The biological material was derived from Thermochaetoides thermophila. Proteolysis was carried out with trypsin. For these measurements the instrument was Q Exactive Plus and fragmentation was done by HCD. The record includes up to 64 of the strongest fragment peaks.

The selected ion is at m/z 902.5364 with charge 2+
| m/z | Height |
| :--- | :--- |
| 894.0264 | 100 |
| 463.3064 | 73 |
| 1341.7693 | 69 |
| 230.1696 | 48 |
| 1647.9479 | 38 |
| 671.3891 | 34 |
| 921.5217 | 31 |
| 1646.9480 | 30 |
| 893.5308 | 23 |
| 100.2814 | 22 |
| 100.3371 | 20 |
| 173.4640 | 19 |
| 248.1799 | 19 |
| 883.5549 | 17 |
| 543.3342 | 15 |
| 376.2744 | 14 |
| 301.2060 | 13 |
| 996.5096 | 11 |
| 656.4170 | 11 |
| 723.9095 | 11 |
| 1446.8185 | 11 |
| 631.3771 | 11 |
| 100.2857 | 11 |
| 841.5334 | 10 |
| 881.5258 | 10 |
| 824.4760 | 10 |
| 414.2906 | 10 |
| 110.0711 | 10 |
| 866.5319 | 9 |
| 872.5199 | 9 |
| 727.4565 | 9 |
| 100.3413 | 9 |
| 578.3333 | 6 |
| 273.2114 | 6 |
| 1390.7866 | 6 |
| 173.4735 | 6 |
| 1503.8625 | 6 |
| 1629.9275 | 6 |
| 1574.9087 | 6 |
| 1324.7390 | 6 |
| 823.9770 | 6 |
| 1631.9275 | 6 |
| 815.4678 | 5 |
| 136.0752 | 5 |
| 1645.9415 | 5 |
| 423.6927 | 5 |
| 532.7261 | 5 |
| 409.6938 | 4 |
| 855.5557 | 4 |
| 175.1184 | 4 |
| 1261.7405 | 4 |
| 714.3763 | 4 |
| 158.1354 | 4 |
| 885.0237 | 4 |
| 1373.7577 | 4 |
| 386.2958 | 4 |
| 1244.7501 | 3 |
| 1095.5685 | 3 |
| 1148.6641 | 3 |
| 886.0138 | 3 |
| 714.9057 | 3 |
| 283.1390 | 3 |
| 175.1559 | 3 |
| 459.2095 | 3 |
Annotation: 376.2744: y1 +K[+229.1629], 463.3064: y2 +S, 578.3333: y3 +D, 824.4760: y5 +FV, 921.5217: y6 +P, 1148.6641: y8 +AR, 1261.7405: y9 +L, 631.3771: y9++, 1390.7866: y10 +E, 1503.8625: y11 +I, 301.2060: b1 +[+229.1629]-A, 414.2906: b2 +I, 543.3342: b3 +E, 656.4170: b4 +L, 727.4565: b5 +A, 883.5549: b6 +R, 1341.7693: b10, 671.3891: b10++, 714.9057: b11++ +S, 1373.7577: y10-NH3, 866.5319: b6-NH3, 1324.7390: b10-NH3, 273.2114: a1, 386.2958: a2, 855.5557: a6, 893.5308: precursor-H2O++, 894.0264: precursor-NH3++, 230.1696: cleaved tag
Best candidate: [+229.1629]-AIELARPFVDSK[+229.1629], very strong, 99%
Mods: a TMT 6/10/11-plex tag on the N-terminus and a TMT 6/10/11-plex tag on K12
Molecular formula: C77[13C]8H140N18[15N]2O22
Monoisotopic mass: 1803.0660 Da
Precursor error: -4.3 ppm
Share of listed intensity explained: 62%
Bond coverage: 10 of 11
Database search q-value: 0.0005
Protein match: Trehalase (CTHT_0056580, G0SCB0)
Observed mass: 1803.058 Da
Order taken from the database: F8-V9